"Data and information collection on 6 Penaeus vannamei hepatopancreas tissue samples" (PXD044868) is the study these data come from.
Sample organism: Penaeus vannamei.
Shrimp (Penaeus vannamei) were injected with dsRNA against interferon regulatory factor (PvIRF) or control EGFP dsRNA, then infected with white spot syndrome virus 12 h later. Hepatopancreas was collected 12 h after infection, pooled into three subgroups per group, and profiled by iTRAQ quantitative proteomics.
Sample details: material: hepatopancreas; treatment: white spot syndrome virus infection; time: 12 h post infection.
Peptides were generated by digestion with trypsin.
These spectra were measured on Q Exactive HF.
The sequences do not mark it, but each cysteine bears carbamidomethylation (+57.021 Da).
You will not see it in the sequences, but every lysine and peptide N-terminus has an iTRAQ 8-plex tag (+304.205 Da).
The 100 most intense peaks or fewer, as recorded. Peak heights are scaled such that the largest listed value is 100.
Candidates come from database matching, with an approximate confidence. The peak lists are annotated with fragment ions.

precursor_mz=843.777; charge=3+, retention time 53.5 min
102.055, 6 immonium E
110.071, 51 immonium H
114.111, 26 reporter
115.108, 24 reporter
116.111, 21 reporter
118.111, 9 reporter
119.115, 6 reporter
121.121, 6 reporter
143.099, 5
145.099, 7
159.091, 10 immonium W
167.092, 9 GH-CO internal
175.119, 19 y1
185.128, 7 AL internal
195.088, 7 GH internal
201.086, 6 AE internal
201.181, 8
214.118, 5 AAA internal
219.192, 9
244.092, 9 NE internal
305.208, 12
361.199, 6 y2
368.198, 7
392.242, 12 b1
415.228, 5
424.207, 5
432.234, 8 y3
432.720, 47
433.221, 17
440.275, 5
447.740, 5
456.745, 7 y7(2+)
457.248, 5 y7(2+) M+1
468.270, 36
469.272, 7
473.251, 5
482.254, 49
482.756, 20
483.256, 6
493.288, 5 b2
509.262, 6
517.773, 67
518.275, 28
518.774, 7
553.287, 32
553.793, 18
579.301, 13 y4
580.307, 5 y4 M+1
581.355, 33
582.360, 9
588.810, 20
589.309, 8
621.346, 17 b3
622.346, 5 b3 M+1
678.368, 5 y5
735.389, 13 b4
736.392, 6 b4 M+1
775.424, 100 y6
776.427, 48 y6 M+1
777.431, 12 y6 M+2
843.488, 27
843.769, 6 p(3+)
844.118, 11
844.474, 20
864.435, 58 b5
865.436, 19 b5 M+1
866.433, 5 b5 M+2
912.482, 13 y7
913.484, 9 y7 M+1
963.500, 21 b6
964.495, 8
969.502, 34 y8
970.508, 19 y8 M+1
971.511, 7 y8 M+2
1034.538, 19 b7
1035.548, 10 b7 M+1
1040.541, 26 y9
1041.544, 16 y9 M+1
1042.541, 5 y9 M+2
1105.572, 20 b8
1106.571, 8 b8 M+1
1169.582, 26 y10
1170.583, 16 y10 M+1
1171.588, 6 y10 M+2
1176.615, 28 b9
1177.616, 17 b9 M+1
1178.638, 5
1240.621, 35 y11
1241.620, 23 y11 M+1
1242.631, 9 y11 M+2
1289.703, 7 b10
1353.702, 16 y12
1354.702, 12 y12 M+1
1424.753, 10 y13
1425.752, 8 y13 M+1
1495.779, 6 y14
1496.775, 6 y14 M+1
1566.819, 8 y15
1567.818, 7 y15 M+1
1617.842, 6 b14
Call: STQNEVAAALAEAGHPVFAWR
Confidence: 99%
Mods: only the fixed ones | Elemental formula: C106[13C]7H173N32[15N]O33 | Calculated mass: 2528.3079 Da | Intensity explained: 65% | Bonds covered: 20 of 20 | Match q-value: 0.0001 | Protein's organism: Penaeus vannamei | Neutral mass: 2528.309 Da | Residues whose order the peaks leave open: none